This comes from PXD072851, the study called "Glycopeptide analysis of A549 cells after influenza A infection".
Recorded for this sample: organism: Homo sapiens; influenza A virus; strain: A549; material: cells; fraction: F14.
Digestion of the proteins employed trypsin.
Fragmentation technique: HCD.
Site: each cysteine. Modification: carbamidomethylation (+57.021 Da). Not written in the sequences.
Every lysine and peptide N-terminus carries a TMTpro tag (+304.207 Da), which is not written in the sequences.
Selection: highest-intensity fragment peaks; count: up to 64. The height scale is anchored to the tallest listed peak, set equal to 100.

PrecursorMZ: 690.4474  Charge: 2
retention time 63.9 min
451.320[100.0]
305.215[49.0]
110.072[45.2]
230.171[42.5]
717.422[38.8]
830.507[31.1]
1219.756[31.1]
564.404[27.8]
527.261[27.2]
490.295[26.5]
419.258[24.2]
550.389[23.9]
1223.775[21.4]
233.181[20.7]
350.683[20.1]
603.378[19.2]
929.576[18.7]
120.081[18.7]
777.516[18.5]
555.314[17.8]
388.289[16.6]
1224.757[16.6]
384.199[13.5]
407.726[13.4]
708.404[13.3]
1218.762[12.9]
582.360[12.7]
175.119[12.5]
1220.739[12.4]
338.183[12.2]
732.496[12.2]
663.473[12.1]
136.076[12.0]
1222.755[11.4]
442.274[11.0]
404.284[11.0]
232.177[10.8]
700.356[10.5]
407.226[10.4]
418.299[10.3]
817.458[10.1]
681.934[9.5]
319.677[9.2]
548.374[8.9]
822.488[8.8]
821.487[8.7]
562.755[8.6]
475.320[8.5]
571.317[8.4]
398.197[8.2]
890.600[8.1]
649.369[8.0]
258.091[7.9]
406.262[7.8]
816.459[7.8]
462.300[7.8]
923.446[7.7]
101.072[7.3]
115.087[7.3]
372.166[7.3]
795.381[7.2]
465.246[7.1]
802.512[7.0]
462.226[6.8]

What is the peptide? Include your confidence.
* NALNIVK, probability 0.99

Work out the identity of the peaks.
451.320 [y1 +K], 550.389 [y2 +V], 663.473 [y3 +I], 777.516 [y4 +N], 890.600 [y5 +L], 419.258 [b1 +N], 490.295 [b2 +A], 603.378 [b3 +L], 717.422 [b4 +N], 830.507 [b5 +I], 929.576 [b6 +V], 462.300 [a2], 802.512 [a5], 681.934 [parent-NH3 2+], 305.215 [tag ion]

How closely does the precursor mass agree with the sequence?
Error +0.7 ppm vs. calculated m/z 690.4469.

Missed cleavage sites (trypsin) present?
No.

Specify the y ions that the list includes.
y1, y2, y3, y4 and y5.